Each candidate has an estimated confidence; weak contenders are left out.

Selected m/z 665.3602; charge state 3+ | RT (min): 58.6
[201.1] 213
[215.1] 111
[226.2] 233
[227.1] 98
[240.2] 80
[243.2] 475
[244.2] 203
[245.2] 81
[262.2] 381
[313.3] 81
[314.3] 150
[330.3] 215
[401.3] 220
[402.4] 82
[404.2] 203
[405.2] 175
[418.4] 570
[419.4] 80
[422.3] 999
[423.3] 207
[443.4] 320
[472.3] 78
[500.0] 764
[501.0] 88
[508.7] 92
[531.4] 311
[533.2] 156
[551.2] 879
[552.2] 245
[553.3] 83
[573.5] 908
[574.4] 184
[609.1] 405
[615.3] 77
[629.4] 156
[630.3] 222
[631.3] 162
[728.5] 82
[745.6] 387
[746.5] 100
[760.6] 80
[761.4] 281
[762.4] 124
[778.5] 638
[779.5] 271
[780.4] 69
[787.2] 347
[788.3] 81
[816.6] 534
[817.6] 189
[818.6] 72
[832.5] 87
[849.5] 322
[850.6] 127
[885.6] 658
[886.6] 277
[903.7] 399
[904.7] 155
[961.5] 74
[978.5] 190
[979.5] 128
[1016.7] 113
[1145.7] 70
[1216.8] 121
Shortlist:
- (+304.21)-ILDVASLEALNEC(+57.02)SR, probability 0.90
Chemical formula: C77[13C]7H144N23[15N]O29S
Mass error: +6.6 ppm
Explained intensity: 73%
Bond coverage: 11 of 14
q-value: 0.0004
Measured neutral mass: 1993.059 Da
Order not fixed by the main ion series: D3-V4, L10-N11, S14-R15
Annotation: y2 at 262.2 | y3-H2O at 404.2 | b1 at 418.4 | b1 M+1 at 419.4 | y3 at 422.3 | y3 M+1 at 423.3 | b7-H2O++ at 500.0 | b2 at 531.4 | y4-H2O at 533.2 | y4 at 551.2 | y4 M+1 at 552.2 | b8++ at 573.5 | b9++ at 609.1 | b4 at 745.6 | b4 M+1 at 746.5 | y6-NH3 at 761.4 | y6-NH3 M+1 at 762.4 | y6 at 778.5 | y6 M+1 at 779.5 | b12++ at 787.2 | b5 at 816.6 | b5 M+1 at 817.6 | y7-NH3 at 832.5 | y7 at 849.5 | y7 M+1 at 850.6 | b6-H2O at 885.6 | b6-H2O M+1 at 886.6 | b6 at 903.7 | b6 M+1 at 904.7 | y8-NH3 at 961.5 | y8 at 978.5 | y8 M+1 at 979.5 | b7 at 1016.7 | b8 at 1145.7 | b9 at 1216.8

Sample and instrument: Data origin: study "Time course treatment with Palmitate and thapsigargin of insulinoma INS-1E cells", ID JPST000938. The sample was taken from Rattus rattus. Recorded for this sample: material: INS-1E insulinoma cells; strain: INS-1E. The digesting enzyme was trypsin. Fragmentation by CID; spectra measured on LTQ Orbitrap Velos. MS2 resolution: low (0.5 m/z tolerance).